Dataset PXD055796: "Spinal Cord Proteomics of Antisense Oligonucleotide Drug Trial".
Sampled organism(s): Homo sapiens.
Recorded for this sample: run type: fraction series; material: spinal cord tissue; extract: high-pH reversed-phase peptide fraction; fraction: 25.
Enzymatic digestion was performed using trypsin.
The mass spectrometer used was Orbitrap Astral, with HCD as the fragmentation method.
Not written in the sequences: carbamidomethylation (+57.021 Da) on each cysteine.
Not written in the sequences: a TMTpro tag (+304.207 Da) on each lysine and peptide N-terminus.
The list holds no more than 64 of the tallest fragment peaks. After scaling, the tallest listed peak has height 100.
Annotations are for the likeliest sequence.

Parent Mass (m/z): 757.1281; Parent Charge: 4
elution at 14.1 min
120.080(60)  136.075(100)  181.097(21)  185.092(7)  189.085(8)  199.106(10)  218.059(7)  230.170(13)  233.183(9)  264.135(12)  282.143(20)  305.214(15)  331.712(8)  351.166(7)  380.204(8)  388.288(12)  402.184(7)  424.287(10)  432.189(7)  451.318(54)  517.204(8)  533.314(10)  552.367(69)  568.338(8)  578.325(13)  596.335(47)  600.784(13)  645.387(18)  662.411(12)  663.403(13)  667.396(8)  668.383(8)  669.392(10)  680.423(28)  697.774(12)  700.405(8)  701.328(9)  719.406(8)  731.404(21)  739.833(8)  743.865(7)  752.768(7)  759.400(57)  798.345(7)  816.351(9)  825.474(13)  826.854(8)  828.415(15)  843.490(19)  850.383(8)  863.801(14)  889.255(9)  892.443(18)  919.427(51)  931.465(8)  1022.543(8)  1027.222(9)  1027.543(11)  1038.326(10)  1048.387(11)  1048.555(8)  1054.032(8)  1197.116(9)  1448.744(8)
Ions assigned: 451.318 = y1 +K, 552.367 = y2 +T, 680.423 = y3 +Q, 843.490 = y4 +Y, 1054.032 = y16^2, 596.335 = b3 +FGS, 759.400 = b4 +Y, 919.427 = b5 +C, 662.411 = y3-H2O, 663.403 = y3-NH3, 331.712 = y3-H2O^2, 825.474 = y4-H2O, 578.325 = b3-H2O, 424.287 = a1, 568.338 = a3, 731.404 = a4, 181.097 = internal PT-H2O, 189.085 = internal ST, 199.106 = internal PT, 218.059 = internal CG, 432.189 = internal TCGI, 517.204 = internal PTTCG, 120.080 = imm. F, 136.075 = imm. Y, 305.214 = cleaved tag
Sequence: FGSYCPTTCGIADFLSTYQTK
Confidence: 90%
Runners-up: none in contention
PTMs: only the fixed ones; Elemental formula: C123[13C]14H207N27[15N]4O41S2; Theoretical neutral mass: 3024.4858 Da; Mass error: -0.8 ppm; Intensity explained: 63%; Cleavages seen: 7 of 20; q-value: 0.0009; Source protein: Fibrinogen gamma chain (FGG, P02679); Location: 41-61; Organism: Homo sapiens